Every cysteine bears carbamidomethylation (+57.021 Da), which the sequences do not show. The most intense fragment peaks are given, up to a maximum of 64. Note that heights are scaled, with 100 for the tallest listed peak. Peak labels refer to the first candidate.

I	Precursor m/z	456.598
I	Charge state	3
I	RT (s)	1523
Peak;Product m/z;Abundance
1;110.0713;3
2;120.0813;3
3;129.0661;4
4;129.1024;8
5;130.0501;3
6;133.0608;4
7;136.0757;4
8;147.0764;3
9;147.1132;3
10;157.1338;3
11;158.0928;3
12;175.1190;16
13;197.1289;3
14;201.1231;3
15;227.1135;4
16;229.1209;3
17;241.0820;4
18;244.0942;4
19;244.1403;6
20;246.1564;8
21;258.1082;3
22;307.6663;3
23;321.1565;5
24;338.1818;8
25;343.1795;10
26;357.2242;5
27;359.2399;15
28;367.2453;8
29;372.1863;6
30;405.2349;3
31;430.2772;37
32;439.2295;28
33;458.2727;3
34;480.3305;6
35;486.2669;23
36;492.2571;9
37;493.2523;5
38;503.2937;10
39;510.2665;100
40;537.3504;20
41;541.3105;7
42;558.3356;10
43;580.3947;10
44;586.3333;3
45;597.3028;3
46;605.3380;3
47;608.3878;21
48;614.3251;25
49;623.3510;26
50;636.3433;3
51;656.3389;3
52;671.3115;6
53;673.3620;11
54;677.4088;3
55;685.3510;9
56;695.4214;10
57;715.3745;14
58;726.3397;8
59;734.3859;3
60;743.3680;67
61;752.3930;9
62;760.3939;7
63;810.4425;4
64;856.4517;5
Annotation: 175.1190 -> y1+ | 246.1564 -> y2+ | 359.2399 -> y3+ | 430.2772 -> y4+ | 558.3356 -> y5+ | 673.3620 -> y6+ | 760.3939 -> y7+ | 367.2453 -> b3+ | 480.3305 -> b4+ | 537.3504 -> b5+ | 608.3878 -> b6+ | 695.4214 -> b7+ | 810.4425 -> b8+ | 158.0928 -> y1-NH3+ | 541.3105 -> y5-NH3+ | 656.3389 -> y6-NH3+ | 743.3680 -> y7-NH3+ | 372.1863 -> y7-NH3++ | 677.4088 -> b7-H2O+ | 580.3947 -> a6+
Proposed peptide: RPLLGASN(+0.98)QALAR 98%
Elemental formula: C58H102N20O18; Monoisotopic mass: 1366.7681 Da; Bonds covered: 10 of 12; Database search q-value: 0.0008; Protein match: Eosinophil peroxidase (EPX, P11678); Position in protein: 157-169; Taxon: Homo sapiens; Measured neutral mass: 1366.772 Da

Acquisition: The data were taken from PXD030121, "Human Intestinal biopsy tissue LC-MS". Taxonomy: Homo sapiens. The sample: material: colon biopsy tissue; clinical group: severe ulcerative colitis; treatment: none (no infliximab history). Peptides were produced with trypsin as the protease. Spectra were acquired by HCD fragmentation; the instrument was Orbitrap Exploris 480.